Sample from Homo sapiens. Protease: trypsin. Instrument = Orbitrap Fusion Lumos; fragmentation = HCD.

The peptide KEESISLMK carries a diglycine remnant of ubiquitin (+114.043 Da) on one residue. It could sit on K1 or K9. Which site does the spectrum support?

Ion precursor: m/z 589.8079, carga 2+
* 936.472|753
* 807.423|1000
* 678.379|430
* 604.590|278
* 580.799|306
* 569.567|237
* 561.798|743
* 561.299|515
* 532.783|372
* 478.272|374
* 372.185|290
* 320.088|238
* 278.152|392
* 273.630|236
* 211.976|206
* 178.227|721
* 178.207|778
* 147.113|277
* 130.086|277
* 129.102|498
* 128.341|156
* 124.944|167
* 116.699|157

y6 at 678.379, y7 at 807.423 and y8 at 936.472 can be matched with the modification on K1, but not with it on K9. The site is K1, that is, K[+114.0429]EESISLMK.

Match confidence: 99%
What each peak is:
129.102,y1-18
130.086,y1-17
147.113,y1
278.152,y2
372.185,b2
478.272,y4
580.799,p-18(2+)
678.379,y6
807.423,y7
936.472,y8